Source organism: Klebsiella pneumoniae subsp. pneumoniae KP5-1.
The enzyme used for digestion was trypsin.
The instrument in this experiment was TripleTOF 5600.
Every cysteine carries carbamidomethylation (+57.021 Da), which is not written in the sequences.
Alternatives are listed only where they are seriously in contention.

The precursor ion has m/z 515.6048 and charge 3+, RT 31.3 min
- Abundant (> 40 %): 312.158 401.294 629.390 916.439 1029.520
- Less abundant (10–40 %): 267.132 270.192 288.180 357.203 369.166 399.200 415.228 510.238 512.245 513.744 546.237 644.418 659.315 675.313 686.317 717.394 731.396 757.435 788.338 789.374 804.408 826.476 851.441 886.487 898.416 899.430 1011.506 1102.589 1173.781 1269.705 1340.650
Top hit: ISELSEEQIDILR [99%]
Mods: none | Chemical formula: C66H113N17O25 | Monoisotopic mass: 1543.8094 Da | Precursor error: -10.8 ppm | Explained intensity: 58% | Bond coverage: 6 of 12 | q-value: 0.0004 | Organism: Klebsiella pneumoniae | Observed mass: 1543.793 Da | Order not fixed by the main ion series: I1-L4, S5-E6, I11-R13
Peak assignments: {"270.192": "y2-H2O", "312.158": "b3-H2O", "401.294": "y3", "512.245": "b5-H2O", "629.390": "y5", "659.315": "b6", "757.435": "y6", "788.338": "b7", "886.487": "y7", "898.416": "b8-H2O", "899.430": "b8-NH3", "916.439": "b8", "1011.506": "b9-H2O", "1029.520": "b9", "1102.589": "y9"}